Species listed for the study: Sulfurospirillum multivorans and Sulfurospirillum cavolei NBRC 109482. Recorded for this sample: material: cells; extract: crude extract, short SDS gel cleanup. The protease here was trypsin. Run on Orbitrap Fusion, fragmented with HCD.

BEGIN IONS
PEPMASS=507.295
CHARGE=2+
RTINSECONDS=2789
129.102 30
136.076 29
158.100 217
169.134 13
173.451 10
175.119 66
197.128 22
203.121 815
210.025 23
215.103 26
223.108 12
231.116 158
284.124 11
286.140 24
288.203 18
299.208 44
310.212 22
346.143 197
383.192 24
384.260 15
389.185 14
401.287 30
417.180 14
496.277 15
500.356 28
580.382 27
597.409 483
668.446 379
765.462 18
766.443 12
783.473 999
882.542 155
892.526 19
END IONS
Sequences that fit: {"MVDAPVILR": "99%"}
Mods: none
Formula: C45H80N12O12S
Theoretical neutral mass: 1012.5739 Da
Explained intensity: 91%
Bonds covered: 8 of 8
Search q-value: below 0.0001
Species: Sulfurospirillum multivorans
Neutral mass: 1012.575 Da
Fragment matches: 783.47 is y7, 203.12 is a2, 597.41 is y5, 668.45 is y6, 346.14 is b3, 231.12 is b2, 882.54 is y8, 175.12 is y1, 299.21 is y5²⁺, 401.29 is y3, 500.36 is y4, 580.38 is y5-NH3, 215.10 is int. VD, 286.14 is int. VDA, 383.19 is int. VDAP, 310.21 is int. PVI, 197.13 is int. PV, 288.20 is y2, 765.46 is y7-H2O, 384.26 is y3-NH3, 389.19 is a4, 417.18 is b4, 169.13 is int. PV-CO, 766.44 is y7-NH3, 284.12 is int. DAP